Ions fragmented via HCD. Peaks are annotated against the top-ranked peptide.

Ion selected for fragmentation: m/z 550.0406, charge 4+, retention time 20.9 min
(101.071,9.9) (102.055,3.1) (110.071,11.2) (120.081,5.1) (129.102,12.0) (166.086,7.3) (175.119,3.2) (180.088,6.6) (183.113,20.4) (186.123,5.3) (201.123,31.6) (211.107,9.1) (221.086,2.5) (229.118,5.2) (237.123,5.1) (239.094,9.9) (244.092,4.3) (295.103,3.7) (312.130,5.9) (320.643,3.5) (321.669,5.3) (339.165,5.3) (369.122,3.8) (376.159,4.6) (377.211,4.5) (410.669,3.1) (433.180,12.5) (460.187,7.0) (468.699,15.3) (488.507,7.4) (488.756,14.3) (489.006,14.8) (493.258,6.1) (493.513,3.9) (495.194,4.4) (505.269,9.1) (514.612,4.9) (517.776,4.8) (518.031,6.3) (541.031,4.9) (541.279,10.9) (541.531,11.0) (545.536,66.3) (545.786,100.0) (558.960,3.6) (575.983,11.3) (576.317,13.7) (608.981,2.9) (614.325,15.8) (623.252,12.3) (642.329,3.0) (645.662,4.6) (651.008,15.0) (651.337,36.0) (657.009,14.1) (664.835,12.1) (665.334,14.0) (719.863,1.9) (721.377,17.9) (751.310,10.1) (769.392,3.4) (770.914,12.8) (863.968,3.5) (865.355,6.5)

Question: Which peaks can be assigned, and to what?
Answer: 175.12 [y1 +R]; 377.21 [y3 +TT]; 505.27 [y4 +Q]; 642.33 [y5 +H]; 321.67 [y5²⁺]; 721.38 [y12²⁺]; 770.91 [y13²⁺ +V]; 575.98 [y15³⁺ +GK]; 614.33 [y16³⁺ +D]; 657.01 [y17³⁺ +Q]; 517.78 [y18⁴⁺ +V]; 229.12 [b2 +EV]; 664.84 [b12²⁺]; 211.11 [b2-H2O]; 339.17 [b3-H2O]; 719.86 [b13-H2O²⁺]; 769.39 [b14-H2O²⁺]; 102.06 [a1]; 201.12 [a2]; 545.54 [parent-H2O⁴⁺]; 545.79 [parent-NH3⁴⁺]; 186.12 [GK internal]; 244.09 [QD internal]; 101.07 [imm(Q)]; 110.07 [imm(H)]; 518.03 [y18⁴⁺ M+1]; 576.32 [y15³⁺ M+1]; 665.33 [b12²⁺ M+1]

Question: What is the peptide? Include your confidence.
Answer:
1. EVQDGKVISSREQVHQTTR 0.99